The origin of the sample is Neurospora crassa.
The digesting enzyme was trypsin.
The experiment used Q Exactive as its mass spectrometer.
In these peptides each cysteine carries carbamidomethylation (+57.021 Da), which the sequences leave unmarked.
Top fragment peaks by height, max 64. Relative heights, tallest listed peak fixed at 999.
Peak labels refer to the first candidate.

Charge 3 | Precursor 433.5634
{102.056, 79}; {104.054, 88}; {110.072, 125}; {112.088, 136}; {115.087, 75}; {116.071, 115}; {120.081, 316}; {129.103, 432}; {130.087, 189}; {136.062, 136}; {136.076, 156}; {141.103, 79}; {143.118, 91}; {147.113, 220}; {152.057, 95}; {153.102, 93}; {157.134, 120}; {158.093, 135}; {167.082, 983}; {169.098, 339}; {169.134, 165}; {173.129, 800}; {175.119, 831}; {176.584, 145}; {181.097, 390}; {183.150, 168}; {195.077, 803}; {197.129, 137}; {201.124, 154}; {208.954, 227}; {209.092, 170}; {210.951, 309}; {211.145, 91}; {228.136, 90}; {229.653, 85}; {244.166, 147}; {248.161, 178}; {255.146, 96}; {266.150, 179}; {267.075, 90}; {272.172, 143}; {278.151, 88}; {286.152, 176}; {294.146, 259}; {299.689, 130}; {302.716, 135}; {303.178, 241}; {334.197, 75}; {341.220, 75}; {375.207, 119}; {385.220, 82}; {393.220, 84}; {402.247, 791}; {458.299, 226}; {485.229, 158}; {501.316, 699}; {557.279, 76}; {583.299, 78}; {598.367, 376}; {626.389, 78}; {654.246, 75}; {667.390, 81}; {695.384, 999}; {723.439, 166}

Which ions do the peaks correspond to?
147.113 is y1 | 248.161 is y2 | 458.299 is y4 | 229.653 is y4++ | 626.389 is y6 | 723.439 is y7 | 201.124 is b2 | 129.103 is y1-H2O | 130.087 is y1-NH3 | 116.071 is y2-NH3++ | 173.129 is a2

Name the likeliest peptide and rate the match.
#1 SLPT[Phospho]PPPAPLTK (confidence 0.95)

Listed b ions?
b2.

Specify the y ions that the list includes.
y1, y2, y4, y6 and y7.

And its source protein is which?
GTP binding protein (bud4, U9W4W6), residues 377 to 388.

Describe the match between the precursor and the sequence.
Calculated m/z 433.5634 implies an error of +0.1 ppm.